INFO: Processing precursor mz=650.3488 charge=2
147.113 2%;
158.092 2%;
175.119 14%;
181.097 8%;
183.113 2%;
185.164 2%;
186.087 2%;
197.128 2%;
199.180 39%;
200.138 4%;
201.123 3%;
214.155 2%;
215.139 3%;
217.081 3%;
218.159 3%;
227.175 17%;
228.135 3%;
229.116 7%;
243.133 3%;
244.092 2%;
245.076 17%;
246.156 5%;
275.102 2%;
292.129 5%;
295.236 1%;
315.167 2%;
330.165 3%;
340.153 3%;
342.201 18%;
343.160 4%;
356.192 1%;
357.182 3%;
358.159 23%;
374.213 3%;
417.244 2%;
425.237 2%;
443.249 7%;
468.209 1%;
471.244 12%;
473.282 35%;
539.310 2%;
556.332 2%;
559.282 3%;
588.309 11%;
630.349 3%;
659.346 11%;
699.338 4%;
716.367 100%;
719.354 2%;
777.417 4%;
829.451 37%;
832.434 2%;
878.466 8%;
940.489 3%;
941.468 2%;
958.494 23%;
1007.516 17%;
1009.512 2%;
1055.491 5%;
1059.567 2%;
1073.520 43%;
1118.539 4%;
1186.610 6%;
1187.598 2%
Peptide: ILDEIGADVQAR (99%)
Monoisotopic mass: 1298.6830 Da; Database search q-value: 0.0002; Protein's organism: Homo sapiens; Cleavage: one end was not made by the enzyme; Order taken from the database: none
Ions assigned: [(175.119, "y1"), (246.156, "y2"), (374.213, "y3"), (473.282, "y4"), (588.309, "y5"), (659.346, "y6"), (716.367, "y7"), (829.451, "y8"), (958.494, "y9"), (1073.520, "y10"), (1186.610, "y11"), (227.175, "b2"), (342.201, "b3"), (471.244, "b4"), (158.092, "y1-NH3"), (699.338, "y7-NH3"), (940.489, "y9-H2O"), (941.468, "y9-NH3"), (199.180, "a2"), (443.249, "a4"), (200.138, "internal VQ-CO"), (201.123, "internal LD-CO"), (215.139, "internal EI-CO"), (217.081, "internal DE-CO"), (228.135, "internal VQ"), (229.116, "internal LD"), (243.133, "internal EI"), (244.092, "internal GAD"), (245.076, "internal DE"), (343.160, "internal DVQ"), (358.159, "internal LDE")]

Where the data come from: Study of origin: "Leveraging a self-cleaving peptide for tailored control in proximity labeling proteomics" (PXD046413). The material is from Homo sapiens. The sample: material: cells; extract: streptavidin pull-down of biotinylated proteins. Proteins were proteolysed with trypsin. Instrument of acquisition: Q Exactive HF. The peak lists were processed by MaxQuant, which moves fragments of known charge to their 1+ m/z.